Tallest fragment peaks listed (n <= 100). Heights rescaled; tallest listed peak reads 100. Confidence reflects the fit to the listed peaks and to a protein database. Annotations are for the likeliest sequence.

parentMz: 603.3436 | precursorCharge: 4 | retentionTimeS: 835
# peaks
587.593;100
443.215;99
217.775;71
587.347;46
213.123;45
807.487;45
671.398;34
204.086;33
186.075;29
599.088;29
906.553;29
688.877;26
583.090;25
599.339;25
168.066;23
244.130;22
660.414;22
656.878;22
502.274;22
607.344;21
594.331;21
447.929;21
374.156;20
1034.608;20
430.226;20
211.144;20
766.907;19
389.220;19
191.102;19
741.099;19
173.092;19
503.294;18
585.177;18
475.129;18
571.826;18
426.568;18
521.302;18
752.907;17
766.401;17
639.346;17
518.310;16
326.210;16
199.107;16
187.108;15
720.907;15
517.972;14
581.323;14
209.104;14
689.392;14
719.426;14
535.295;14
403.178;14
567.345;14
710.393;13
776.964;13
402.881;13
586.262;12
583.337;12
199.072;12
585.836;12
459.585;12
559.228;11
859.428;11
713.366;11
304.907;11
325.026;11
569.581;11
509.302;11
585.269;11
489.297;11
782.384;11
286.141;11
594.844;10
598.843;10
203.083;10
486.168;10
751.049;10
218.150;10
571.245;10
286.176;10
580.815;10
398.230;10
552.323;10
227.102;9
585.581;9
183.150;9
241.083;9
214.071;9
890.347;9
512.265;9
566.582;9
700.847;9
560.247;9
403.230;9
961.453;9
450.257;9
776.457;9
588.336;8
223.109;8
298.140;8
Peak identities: 191.102 -> y2, 660.414 -> y6, 807.487 -> y7, 906.553 -> y8, 1034.608 -> y9, 567.345 -> y10 2+, 671.398 -> y12 2+, 447.929 -> y12 3+, 776.457 -> y14 2+, 517.972 -> y14 3+, 741.099 -> y19 3+, 430.226 -> b6 2+, 535.295 -> b8 2+, 402.881 -> b9 3+, 639.346 -> b10 2+, 426.568 -> b10 3+, 688.877 -> b11 2+, 459.585 -> b11 3+, 752.907 -> b12 2+, 502.274 -> b12 3+, 173.092 -> y2-H2O, 509.302 -> y9-NH3 2+, 719.426 -> y13-NH3 2+, 587.347 -> precursor-CH4SO 4+, 598.843 -> precursor-H2O 4+, 599.088 -> precursor-NH3 4+, 518.310 -> int(PIHAV), 587.593 -> precursor-CH4SO 4+ isotope, 599.339 -> precursor-NH3 4+ isotope, 776.964 -> y14 2+ isotope
Best candidate: [+42.0106]-M[+15.9949]QKRKEPIHAVQVFGRKKTA (high, 98%)
Error: +1.1 ppm; Bond coverage: 10 of 19; Species: Hermetia illucens; Precursor neutral mass: 2409.345 Da; Order taken from the database: Q2-E6, P7-I8, G15-K18, T19-A20

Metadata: The sample was prepared from Hermetia illucens. The study looks for antimicrobial peptides that black soldier fly larvae make when challenged with the sulfate-reducing bacterium Desulfovibrio vulgaris. Fifth-instar larvae injected with D. vulgaris were compared with untreated control larvae by peptidomics, and upregulated peptides were screened as antimicrobial candidates. Conditions of this sample: material: whole larvae; time: fifth-instar larvae, 24 h after challenge; treatment: untreated control; extract: 8 M urea lysate, ultrafiltration filtrate (peptides). These are peptides measured without any protease digest. Fragmentation by HCD; spectra measured on Q Exactive HF-X.